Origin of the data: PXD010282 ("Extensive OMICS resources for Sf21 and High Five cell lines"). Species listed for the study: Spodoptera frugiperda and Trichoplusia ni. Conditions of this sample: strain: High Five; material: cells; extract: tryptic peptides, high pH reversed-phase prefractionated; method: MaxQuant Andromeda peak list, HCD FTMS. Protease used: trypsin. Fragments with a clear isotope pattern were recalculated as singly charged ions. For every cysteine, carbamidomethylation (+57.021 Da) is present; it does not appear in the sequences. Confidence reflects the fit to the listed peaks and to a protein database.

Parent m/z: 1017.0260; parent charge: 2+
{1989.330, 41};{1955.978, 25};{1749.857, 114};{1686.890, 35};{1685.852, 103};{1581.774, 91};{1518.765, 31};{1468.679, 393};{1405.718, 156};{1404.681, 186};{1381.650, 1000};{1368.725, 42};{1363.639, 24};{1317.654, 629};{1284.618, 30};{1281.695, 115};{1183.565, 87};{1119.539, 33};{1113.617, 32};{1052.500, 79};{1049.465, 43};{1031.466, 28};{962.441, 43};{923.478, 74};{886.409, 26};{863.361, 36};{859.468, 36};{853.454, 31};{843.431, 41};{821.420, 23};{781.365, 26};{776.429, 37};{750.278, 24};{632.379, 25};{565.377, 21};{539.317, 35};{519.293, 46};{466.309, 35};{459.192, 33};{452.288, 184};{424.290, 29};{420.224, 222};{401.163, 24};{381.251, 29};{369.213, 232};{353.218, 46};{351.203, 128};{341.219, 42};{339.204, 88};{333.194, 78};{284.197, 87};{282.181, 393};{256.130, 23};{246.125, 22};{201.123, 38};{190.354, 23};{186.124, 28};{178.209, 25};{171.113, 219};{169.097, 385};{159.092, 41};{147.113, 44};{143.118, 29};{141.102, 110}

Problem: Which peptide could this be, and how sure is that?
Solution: VALPALSPTMEM(+15.99)GSIVSWK (0.99)

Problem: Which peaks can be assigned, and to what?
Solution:
mz,ion
141.102,int PA-28
143.118,a2
147.113,y1
159.092,imm(W)
169.097,int PA
171.113,b2
201.123,int LS
282.181,int ALP
284.197,b3
333.194,y2
353.218,int ALPA
369.213,int PALS
381.251,b4
420.224,y3
424.290,a5
452.288,b5
459.192,int PTME
519.293,y4
565.377,b6
632.379,y5
776.429,y7
859.468,y8-64
923.478,y8
1052.500,y9
1183.565,y10
1284.618,y11
1317.654,y12-64
1363.639,y12-18
1381.650,y12
1404.681,y13-64
1468.679,y13
1581.774,y14
1685.852,y16-64
1749.857,y16

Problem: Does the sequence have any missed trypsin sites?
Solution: There are none.

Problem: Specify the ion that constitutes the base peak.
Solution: Peak at m/z 1381.650, assigned y12: the last 12 residues (PTMEMGSIVSWK), charge 1+.

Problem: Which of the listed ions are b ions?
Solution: b2, b3, b4, b5 and b6.

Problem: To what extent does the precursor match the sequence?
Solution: Since the calculated m/z is 1017.0259, the error works out to +0.1 ppm.